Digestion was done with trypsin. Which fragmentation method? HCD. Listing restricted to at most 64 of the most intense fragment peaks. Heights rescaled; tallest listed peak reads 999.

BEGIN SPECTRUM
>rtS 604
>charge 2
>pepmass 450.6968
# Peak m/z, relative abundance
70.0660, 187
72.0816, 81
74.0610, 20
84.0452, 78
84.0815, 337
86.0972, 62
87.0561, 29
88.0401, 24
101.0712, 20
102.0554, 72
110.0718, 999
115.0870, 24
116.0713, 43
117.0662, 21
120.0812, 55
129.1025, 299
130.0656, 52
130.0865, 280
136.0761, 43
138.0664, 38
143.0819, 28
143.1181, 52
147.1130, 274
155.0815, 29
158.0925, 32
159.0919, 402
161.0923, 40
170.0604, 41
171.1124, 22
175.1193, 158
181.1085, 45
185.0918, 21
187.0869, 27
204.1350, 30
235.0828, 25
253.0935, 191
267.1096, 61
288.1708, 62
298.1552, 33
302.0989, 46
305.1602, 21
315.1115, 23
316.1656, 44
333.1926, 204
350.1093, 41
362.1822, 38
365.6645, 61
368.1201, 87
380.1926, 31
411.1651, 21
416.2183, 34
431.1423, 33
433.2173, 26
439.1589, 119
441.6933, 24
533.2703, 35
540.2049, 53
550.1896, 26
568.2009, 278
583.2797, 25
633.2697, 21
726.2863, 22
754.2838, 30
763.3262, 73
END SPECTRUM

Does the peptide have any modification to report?
None to report.

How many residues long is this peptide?
Peptide length = 7 residues.

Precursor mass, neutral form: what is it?
899.379 Da. Working: subtract the proton mass 1.00728 from the m/z, then multiply by 2.

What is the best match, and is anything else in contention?
HDDAEWK (prob. 0.99)

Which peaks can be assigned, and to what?
84.0452 E-H2O immonium
84.0815 K-NH3 immonium
88.0401 D immonium
102.0554 E immonium
110.0718 H immonium
129.1025 y1-H2O
130.0865 y1-NH3
147.1130 y1
159.0919 W immonium
235.0828 b2-H2O
253.0935 b2
302.0989 int. DDA
316.1656 y2-NH3
333.1926 y2
350.1093 b3-H2O
368.1201 b3
411.1651 a4
431.1423 int. DDAE
439.1589 b4
441.6933 prec-H2O 2+
533.2703 y4
540.2049 a5
550.1896 b5-H2O
568.2009 b5
726.2863 a6
754.2838 b6
763.3262 y6

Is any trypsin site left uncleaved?
Zero missed sites.

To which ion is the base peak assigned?
The ion observed at m/z 110.0718 is H immonium. It represents the immonium ion of histidine.

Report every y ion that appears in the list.
y1, y2, y4 and y6.